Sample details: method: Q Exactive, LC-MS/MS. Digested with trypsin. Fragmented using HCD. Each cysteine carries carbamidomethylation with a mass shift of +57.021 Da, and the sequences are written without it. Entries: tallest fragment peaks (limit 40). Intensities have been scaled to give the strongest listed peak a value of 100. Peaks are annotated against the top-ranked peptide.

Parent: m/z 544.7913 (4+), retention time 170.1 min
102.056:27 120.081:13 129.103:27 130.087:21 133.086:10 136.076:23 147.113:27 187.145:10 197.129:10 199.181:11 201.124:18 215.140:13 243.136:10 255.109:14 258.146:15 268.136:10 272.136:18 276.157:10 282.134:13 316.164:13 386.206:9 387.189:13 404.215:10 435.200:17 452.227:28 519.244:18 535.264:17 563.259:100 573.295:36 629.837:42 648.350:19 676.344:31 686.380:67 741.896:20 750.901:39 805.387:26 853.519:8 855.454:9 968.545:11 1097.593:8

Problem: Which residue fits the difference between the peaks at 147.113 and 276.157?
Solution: The distance between the peaks is 129.044, which fits the residue mass of glutamate (E), 129.043.

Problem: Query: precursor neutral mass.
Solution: (m/z − 1.00728) × 4 = 2175.136 Da.

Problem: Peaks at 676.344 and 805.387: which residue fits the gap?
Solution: The spacing comes out at 129.043. That corresponds to glutamate (E), residue mass 129.043.

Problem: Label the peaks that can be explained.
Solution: 147.113 y1 +K, 276.157 y2 +E, 404.215 y3 +Q, 519.244 y4 +D, 573.295 y9^2+, 629.837 y10^2+ +L, 686.380 y11^2+ +L, 750.901 y12^2+ +E, 272.136 b2 +DR, 435.200 b3 +Y, 563.259 b4 +Q, 282.134 b4^2+, 676.344 b5 +I, 805.387 b6 +E, 129.103 y1-18, 130.087 y1-17, 258.146 y2-18, 386.206 y3-18, 387.189 y3-17, 741.896 y12-18^2+, 255.109 b2-17, 535.264 a4, 648.350 a5, 215.140 internal IE-28, 243.136 internal IE, 102.056 Imm-E, 136.076 Imm-Y

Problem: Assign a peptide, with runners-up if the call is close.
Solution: {"DRYQIELLLRELDDQEK": "99%"}

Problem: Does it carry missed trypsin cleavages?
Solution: Uncut after R2 and R10; total 2.

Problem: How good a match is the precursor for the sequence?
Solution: The error is +8.7 ppm relative to the theoretical m/z of 544.7866.